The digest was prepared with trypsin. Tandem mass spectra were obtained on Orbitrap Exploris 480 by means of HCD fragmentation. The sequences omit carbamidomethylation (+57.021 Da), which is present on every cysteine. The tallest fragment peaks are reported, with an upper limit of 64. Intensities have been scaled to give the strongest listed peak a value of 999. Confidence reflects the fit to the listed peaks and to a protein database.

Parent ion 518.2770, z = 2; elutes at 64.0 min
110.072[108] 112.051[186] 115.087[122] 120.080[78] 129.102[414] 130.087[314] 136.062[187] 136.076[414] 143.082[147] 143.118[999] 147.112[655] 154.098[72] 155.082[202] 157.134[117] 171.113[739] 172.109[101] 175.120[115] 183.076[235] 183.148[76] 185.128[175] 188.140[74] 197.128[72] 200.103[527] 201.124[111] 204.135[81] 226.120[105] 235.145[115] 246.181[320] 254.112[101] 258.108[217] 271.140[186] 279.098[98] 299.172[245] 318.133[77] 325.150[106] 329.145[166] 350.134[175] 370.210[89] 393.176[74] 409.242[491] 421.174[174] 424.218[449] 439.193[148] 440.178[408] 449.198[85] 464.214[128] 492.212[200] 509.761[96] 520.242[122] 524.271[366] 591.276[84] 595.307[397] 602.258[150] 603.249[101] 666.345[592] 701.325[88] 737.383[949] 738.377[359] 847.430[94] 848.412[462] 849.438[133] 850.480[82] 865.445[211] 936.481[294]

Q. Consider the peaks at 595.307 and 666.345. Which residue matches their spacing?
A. A residue mass of 71.037, that of alanine (A), matches the observed gap of 71.038.

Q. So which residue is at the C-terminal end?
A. Lysine (K).

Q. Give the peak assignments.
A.
* 147.112 = y1 +K
* 246.181 = y2 +V
* 409.242 = y3 +Y
* 524.271 = y4 +D
* 595.307 = y5 +A
* 666.345 = y6 +A
* 737.383 = y7 +A
* 865.445 = y8 +Q
* 936.481 = y9 +A
* 171.113 = b2 +VA
* 299.172 = b3 +Q
* 370.210 = b4 +A
* 129.102 = y1-H2O
* 130.087 = y1-NH3
* 847.430 = y8-H2O
* 848.412 = y8-NH3
* 424.218 = b5-NH3
* 143.118 = a2
* 509.761 = p-NH3++
* 115.087 = internal AA-CO
* 143.082 = internal AA
* 172.109 = internal AQ-CO
* 200.103 = internal AQ
* 258.108 = internal AAD
* 271.140 = internal AQA
* 279.098 = internal DY
* 329.145 = internal AAAD
* 350.134 = internal ADY
* 421.174 = internal AADY
* 136.076 = imm. Y

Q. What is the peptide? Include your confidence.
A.
1) VAQAAADYVK (99%)

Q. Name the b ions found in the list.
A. b2, b3 and b4.

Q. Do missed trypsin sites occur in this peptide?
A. No site was missed.

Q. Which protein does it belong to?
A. Ribose-5-phosphate isomerase A (cbbI2, Q1LLK9), residues 10 to 19.